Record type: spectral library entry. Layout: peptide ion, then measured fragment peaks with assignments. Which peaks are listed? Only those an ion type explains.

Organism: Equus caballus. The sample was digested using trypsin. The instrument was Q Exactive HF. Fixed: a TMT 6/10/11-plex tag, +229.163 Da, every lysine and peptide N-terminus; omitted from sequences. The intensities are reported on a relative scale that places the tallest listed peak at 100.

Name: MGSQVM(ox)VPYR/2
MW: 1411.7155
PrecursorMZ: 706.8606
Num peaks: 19
136.076 13 Y immonium
158.092 5 y1-NH3
175.119 27 y1
230.170 56 cleaved tag
321.155 7 y2-NH3
333.215 8 a1
361.211 10 b1
418.208 19 y3-NH3
435.235 11 y3
505.264 6 b3
605.327 5 a4
633.322 17 b4
674.865 100 p-CH4SO++
704.396 21 a5
732.390 14 b5
815.428 18 b6-CH4SO
879.425 6 b6
914.497 10 b7-CH4SO
988.520 13 y9-CH4SO
Estimated confidence: firm

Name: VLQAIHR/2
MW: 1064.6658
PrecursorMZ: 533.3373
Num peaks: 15
110.072 76 H immonium
112.087 10 R-NH3 immonium
158.092 17 y1-NH3
175.119 100 y1
230.170 92 cleaved tag
295.151 20 y2-NH3
301.244 19 a1
312.178 8 y2
329.238 24 b1
442.323 12 b2
524.827 13 p-NH3++
570.381 26 b3
641.418 51 b4
737.441 21 y6
754.502 31 b5
Estimated confidence: firm

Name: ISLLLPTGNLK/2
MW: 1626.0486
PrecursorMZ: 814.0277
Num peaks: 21
230.170 100 cleaved tag
315.259 27 a1
343.254 40 b1
370.172 5 int(PTGN)
376.275 33 y1
430.286 34 b2
489.359 10 y2
515.376 13 a3
525.360 7 b3-H2O
543.370 53 b3
603.403 5 y3
628.458 9 a4
656.454 73 b4
660.426 6 y4
761.472 7 y5
769.538 37 b5
858.524 87 y6
971.608 17 y7
1084.693 8 y8
1284.807 6 y10
1285.810 6 y10 iso1
Estimated confidence: firm

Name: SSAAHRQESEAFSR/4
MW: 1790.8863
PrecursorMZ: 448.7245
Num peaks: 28
110.072 100 H immonium
112.087 10 R-NH3 immonium
120.081 72 F immonium
158.092 20 y1-NH3
175.119 46 y1
230.170 23 cleaved tag
245.124 28 y2-NH3
262.151 47 y2
317.202 15 b1
366.195 12 b8+++
376.239 9 a2
386.225 9 b2-H2O
392.192 9 y3-NH3
395.205 9 b9+++
404.234 44 b2
409.219 59 y3
420.237 16 b6++
475.271 55 b3
480.256 64 y4
546.308 29 b4
548.789 22 b8++
555.271 9 y9++
583.299 12 b9-H2O++
591.288 10 y5-H2O
609.299 16 y5
623.800 12 y10++
656.826 14 b10++
696.330 10 y6
Estimated confidence: firm

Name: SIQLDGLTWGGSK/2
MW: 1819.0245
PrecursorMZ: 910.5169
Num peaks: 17
230.170 100 cleaved tag
317.202 24 b1
376.276 35 y1
402.291 10 a2
430.286 16 b2
463.308 9 y2
520.329 8 y3
558.345 24 b3
577.351 24 y4
763.431 16 y5
786.456 29 b5
843.477 9 b6
864.478 14 y6
956.563 11 b7
1034.584 23 y8
1057.611 7 b8
1149.612 11 y9
Estimated confidence: firm